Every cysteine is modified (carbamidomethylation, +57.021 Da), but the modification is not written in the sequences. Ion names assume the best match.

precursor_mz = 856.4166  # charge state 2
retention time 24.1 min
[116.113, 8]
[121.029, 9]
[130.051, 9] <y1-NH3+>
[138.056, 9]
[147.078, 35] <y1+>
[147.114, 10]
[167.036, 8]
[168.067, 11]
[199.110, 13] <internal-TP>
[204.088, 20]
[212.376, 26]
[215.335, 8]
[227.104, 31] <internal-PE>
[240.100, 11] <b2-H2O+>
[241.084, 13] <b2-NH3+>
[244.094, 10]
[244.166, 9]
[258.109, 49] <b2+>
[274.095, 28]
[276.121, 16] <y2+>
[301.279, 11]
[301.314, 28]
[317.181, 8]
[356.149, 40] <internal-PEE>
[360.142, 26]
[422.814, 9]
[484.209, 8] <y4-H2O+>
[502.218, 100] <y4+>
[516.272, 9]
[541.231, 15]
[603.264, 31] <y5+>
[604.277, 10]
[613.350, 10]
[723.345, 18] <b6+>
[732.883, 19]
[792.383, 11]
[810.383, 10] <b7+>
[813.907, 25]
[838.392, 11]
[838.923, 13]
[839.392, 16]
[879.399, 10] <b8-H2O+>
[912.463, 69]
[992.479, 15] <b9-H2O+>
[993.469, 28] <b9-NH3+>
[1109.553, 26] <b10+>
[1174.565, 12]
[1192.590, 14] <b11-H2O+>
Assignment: EQQSHLSSIVTPEEQ (confidence 99%)
Mods: none
Monoisotopic mass: 1710.8061 Da
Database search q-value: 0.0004
Species: Homo sapiens
Precursor neutral mass: 1710.819 Da
Cleavage: one end was not made by the enzyme
Residues the ladder does not order: E1-Q2, Q3-L6, S8-V10, P12-E13

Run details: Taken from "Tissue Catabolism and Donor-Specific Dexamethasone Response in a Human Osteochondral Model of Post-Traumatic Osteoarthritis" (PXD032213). Sample organism: Homo sapiens. Recorded for this sample: material: explant culture medium; clinical group: normal (Collins grade 0-1); treatment: mechanical injury + TNF-alpha/IL-6/sIL-6R; dose: 60% strain impact; 25 ng/mL TNF-alpha + 50 ng/mL IL-6 + 250 ng/mL sIL-6R; time: pooled medium days 3-21; medium: low-glucose phenol red-free DMEM. Enzymatic digestion was performed using trypsin. For these measurements the instrument was Q Exactive HF-X and fragmentation was done by HCD.